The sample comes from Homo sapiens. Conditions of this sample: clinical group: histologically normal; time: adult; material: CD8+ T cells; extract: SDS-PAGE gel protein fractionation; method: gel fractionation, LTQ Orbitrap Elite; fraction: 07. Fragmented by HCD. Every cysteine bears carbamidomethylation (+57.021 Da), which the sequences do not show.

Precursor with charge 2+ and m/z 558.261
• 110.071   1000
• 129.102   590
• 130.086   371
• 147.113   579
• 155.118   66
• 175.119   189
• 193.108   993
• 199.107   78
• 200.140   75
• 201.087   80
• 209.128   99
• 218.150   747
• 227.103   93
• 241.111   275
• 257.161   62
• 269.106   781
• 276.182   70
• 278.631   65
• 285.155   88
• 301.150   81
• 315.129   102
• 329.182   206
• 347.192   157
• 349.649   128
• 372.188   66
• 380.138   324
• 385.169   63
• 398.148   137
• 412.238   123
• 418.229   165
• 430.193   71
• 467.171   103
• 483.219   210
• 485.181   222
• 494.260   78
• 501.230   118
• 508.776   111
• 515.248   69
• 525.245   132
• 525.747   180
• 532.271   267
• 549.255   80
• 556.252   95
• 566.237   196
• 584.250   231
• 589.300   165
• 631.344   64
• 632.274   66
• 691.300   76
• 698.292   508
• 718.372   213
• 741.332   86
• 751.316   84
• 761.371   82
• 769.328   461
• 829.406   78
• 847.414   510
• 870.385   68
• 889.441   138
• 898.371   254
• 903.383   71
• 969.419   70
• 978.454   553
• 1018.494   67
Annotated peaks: Imm-H = 110.07; y1-H2O = 129.10; y1-NH3 = 130.09; y1 = 147.11; y2-H2O = 200.14; internal AE = 201.09; y2 = 218.15; a2 = 241.11; b2 = 269.11; internal VNA = 285.16; internal SVN = 301.15; internal NAE = 315.13; y3-H2O = 329.18; y3 = 347.19; b6^2+ = 349.65; internal SVNA = 372.19; b3-H2O = 380.14; b7^2+ = 385.17; b3 = 398.15; y4 = 418.23; internal ESVN = 430.19; b4-H2O = 467.17; b4 = 485.18; y5-NH3 = 515.25; y5 = 532.27; prec-H2O^2+ = 549.26; a5 = 556.25; b5-H2O = 566.24; b5 = 584.25; y6 = 631.34; b6 = 698.29; y7 = 718.37; a7 = 741.33; b7-H2O = 751.32; b7 = 769.33; y8-H2O = 829.41; y8 = 847.41; b8 = 898.37; y9 = 978.45
Candidate peptides:
#1 HMESVNAEAK, probability 0.99
PTMs: none | Monoisotopic mass: 1114.5077 Da | Cleavages seen: 9 of 9 | Source protein: Rho GTPase-activating protein 4 (ARHGAP4, P98171) | Residues: 175-184 | Precursor neutral mass: 1114.507 Da